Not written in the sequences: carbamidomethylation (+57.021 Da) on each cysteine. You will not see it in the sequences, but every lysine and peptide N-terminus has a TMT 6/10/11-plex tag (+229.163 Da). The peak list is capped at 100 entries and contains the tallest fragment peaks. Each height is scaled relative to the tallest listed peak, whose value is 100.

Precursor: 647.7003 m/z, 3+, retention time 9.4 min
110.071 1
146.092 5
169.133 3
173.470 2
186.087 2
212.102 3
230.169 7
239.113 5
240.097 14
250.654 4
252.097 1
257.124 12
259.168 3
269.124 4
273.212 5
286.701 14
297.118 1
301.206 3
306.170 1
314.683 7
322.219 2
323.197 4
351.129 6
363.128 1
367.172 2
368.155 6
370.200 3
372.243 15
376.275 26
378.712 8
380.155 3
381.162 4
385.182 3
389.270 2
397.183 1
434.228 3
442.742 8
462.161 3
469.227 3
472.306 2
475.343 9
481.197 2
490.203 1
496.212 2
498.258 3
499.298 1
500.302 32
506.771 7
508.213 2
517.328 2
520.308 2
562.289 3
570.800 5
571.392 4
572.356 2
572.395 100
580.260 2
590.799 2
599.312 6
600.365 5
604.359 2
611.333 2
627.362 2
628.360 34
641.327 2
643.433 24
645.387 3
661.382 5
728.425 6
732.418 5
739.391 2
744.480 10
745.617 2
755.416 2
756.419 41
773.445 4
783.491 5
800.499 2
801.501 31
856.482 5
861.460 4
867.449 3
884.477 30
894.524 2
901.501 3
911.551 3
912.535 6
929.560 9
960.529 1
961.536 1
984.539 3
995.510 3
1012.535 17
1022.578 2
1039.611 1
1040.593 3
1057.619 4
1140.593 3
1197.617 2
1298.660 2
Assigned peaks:
  376.275 y1
  475.343 y2
  572.395 y3
  286.701 y3^2
  643.433 y4
  322.219 y4^2
  744.480 y5
  801.501 y6
  929.560 y7
  1057.619 y8
  301.206 b1
  372.243 b2
  500.302 b3
  628.360 b4
  756.419 b5
  884.477 b6
  1012.535 b7
  1140.593 b8
  1197.617 b9
  1298.660 b10
  783.491 y6-18
  911.551 y7-18
  912.535 y7-17
  1039.611 y8-18
  1040.593 y8-17
  520.308 y8-18^2
  611.333 b4-17
  739.391 b5-17
  867.449 b6-17
  995.510 b7-17
  273.212 a1
  472.306 a3
  600.365 a4
  728.425 a5
  856.482 a6
  984.539 a7
  186.087 internal-QG
  257.124 internal-QQ
  385.182 internal-QQQ
  230.169 tag ion
Candidates, best first:
1) AAQQQQQQGTAPVK: confident
Modifications: only the fixed ones | Chemical formula: C77[13C]8H143N23[15N]2O26 | Error: -2.8 ppm | Bond coverage: 13 of 13 | From protein: ATP synthase F(0) complex subunit e, mitochondrial (CTHT_0056980, G0SCF0) | Residues: 62-75 | Protein's organism: Chaetomium thermophilum | Neutral mass: 1940.079 Da | Order not shown by the fragments: none

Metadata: The sample comes from Thermochaetoides thermophila. Recorded for this sample: strain: CGMCC 3.17990; material: mycelium; medium: CCM medium; time: 3 days growth; temperature: 30, 50 and 55 °C mixed in one TMT set; fraction: 6. Proteolytic enzyme: trypsin. Mass spectrometer Q Exactive Plus, fragmentation HCD.